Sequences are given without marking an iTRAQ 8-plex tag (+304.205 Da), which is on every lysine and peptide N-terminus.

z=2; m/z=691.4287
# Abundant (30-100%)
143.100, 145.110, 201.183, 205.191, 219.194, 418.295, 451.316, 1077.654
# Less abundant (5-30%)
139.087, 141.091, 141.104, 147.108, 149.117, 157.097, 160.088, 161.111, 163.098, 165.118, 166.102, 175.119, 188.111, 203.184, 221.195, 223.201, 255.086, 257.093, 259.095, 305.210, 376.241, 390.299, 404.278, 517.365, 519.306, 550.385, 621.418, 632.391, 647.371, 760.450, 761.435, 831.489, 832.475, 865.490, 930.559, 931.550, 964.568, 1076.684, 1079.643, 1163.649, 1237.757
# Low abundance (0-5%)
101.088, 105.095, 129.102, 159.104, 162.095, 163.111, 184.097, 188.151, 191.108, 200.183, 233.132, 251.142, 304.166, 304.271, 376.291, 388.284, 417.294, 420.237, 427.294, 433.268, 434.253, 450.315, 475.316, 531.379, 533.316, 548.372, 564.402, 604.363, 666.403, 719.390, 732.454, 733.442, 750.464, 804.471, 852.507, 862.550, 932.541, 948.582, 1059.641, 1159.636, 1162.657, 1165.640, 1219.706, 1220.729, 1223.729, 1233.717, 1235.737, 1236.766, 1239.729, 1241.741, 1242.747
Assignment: LVDEAVK - confident
Mods: only the fixed ones
Share of listed intensity explained: 24%
Bonds covered: 6 of 6
Precursor neutral mass: 1380.843 Da
Fragment assignments:
451.316  y1
550.385  y2
621.418  y3
750.464  y4
865.490  y5
964.568  y6
418.295  b1
517.365  b2
632.391  b3
761.435  b4
832.475  b5
732.454  y4-H2O
733.442  y4-NH3
390.299  a1
804.471  a5
305.210  whole tag

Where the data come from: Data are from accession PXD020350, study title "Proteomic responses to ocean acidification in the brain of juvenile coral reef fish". The sample originates from Acanthochromis polyacanthus. Recorded for this sample: material: whole brain; time: juvenile, 5 weeks old; extract: protein, tryptic peptides, SCX fractionated; mixed channels: control and elevated CO2 (short-term, long-term, inter-generational) for sensitive and tolerant parental phenotypes. The peptides come from proteins digested with trypsin. The peptides were measured on Q Exactive HF.